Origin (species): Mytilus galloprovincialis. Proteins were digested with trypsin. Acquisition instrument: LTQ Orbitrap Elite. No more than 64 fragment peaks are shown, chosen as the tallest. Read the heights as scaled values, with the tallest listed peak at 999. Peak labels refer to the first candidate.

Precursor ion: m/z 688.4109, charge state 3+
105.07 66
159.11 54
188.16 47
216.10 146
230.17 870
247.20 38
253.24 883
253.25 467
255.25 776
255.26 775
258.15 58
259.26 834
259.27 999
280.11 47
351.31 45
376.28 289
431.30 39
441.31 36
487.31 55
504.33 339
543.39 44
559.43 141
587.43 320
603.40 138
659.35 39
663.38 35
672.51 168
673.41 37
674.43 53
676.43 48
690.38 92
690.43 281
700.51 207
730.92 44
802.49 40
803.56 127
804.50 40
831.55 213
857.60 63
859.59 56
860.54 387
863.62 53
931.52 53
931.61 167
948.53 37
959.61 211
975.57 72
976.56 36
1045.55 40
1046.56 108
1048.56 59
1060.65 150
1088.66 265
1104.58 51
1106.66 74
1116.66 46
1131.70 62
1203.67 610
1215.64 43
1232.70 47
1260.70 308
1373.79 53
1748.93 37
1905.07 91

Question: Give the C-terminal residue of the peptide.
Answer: It is lysine (K).

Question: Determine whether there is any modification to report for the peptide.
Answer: Yes, record a TMT 6/10/11-plex tag on the N-terminus, a TMT 6/10/11-plex tag on K1, deamidation on N6 and a TMT 6/10/11-plex tag on K12.

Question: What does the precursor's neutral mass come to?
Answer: Result 2062.211 Da; calc: (m/z − 1.00728) × 3.

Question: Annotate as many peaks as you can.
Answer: 376.28 y1 +K[TMT6plex], 504.33 y2 +Q, 603.40 y3 +V, 690.43 y4 +S, 860.54 y6 +GI, 975.57 y7 +N[Deamidated], 587.43 b1 +[TMT6plex]-K[TMT6plex], 700.51 b2 +L, 831.55 b3 +M, 959.61 b4 +Q, 1088.66 b5 +E, 1203.67 b6 +N[Deamidated], 1260.70 b7 +G, 1373.79 b8 +I, 730.92 b9++ +S, 487.31 y2-NH3, 673.41 y4-NH3, 1215.64 y9-NH3, 559.43 a1, 672.51 a2, 803.56 a3, 931.61 a4, 1232.70 a7, 258.15 internal GIS, 230.17 cleaved tag

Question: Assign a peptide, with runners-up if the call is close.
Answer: [TMT6plex]-K[TMT6plex]LMQEN[Deamidated]GISVQK[TMT6plex]
Estimated confidence: 99%

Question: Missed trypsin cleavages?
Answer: Yes, 1; the enzyme did not cut after K1.

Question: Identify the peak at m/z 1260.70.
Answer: m/z 1260.70, ion b7, the first 7 residues (KLMQENG), charge 1+.